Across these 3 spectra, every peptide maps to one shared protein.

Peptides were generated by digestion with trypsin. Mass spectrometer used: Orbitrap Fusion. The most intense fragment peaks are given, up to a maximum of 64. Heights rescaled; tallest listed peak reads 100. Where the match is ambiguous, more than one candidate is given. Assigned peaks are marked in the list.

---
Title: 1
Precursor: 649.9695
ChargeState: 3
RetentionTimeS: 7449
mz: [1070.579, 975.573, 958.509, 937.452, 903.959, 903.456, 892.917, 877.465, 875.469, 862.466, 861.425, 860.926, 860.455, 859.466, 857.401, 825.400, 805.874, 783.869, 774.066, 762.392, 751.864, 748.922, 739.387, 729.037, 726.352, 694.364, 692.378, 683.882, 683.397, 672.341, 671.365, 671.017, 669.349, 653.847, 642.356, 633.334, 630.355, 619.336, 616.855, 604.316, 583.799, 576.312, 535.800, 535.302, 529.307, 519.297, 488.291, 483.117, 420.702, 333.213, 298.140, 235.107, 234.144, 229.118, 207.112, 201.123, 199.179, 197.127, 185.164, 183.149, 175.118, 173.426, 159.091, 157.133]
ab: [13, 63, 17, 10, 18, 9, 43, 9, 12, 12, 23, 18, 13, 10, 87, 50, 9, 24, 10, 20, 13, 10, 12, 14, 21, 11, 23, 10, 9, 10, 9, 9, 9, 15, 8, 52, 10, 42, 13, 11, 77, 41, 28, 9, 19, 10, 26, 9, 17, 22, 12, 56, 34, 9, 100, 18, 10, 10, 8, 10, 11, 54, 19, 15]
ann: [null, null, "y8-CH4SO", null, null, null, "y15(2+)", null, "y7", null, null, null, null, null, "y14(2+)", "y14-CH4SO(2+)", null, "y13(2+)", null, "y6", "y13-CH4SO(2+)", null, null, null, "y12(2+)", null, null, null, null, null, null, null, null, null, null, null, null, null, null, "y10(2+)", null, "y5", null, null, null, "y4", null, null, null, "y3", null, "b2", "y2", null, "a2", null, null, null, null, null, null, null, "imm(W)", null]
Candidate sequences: {"YAFDDEGKM(ox)LWGWVSK": "near certain"}

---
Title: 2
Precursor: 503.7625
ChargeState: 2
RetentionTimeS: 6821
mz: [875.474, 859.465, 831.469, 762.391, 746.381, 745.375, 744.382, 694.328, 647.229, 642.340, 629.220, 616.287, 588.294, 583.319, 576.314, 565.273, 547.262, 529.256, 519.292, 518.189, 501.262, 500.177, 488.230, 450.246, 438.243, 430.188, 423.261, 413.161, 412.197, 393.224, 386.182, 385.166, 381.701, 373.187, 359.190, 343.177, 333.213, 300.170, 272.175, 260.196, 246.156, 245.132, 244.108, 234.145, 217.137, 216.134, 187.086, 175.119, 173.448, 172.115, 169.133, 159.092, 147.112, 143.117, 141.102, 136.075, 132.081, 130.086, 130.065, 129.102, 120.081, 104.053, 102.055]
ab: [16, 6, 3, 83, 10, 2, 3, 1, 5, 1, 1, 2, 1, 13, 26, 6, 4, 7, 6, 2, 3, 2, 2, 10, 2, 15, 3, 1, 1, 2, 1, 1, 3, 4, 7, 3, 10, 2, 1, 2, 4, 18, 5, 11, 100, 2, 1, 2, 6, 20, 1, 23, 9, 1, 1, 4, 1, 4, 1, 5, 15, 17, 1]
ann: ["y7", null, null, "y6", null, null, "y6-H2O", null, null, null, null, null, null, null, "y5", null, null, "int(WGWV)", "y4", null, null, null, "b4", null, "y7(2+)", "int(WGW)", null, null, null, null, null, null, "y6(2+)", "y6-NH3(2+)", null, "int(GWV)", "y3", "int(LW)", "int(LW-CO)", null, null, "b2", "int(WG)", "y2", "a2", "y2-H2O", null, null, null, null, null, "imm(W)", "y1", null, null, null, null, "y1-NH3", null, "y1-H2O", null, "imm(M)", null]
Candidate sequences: {"MLWGWVSK": "near certain"}

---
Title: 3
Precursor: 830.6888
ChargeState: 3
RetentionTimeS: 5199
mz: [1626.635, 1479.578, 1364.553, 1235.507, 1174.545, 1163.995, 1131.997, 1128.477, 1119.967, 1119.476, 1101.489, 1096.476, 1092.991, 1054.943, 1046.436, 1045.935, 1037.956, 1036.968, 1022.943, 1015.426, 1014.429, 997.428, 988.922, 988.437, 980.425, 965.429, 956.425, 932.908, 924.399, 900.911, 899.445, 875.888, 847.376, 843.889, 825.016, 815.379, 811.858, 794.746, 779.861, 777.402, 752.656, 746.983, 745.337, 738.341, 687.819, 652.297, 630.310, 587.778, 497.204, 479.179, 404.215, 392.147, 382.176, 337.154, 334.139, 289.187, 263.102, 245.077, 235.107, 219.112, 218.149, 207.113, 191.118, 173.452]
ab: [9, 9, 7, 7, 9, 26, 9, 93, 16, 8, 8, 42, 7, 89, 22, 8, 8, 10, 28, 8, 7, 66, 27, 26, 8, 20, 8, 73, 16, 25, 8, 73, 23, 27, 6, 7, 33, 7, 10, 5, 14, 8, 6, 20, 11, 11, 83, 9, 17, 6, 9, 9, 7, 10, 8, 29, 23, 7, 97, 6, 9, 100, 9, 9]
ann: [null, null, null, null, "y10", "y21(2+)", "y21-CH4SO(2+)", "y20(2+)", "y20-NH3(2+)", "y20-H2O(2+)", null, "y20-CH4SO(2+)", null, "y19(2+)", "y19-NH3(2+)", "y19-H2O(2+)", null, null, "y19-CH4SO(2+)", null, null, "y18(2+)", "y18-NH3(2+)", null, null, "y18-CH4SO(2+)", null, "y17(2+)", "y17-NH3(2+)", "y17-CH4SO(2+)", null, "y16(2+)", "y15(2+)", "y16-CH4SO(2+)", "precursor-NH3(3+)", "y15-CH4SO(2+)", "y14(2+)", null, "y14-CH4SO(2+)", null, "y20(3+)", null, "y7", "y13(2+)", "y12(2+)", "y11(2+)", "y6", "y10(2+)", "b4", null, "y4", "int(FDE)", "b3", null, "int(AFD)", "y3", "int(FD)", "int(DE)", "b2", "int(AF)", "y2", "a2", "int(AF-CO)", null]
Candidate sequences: {"YAFDENGAM(ox)TAEWSRDPEDAAK": "near certain"}

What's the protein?
Argininosuccinate lyase (GPL26_29645, A0AA41FMU1, Enterocloster citroniae).

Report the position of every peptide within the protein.
YAFDDEGKMLWGWVSK (103-118), MLWGWVSK (111-118), YAFDENGAMTAEWSRDPEDAAK (208-229).

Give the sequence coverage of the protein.
Sequence coverage is 7% (38 of 543 residues).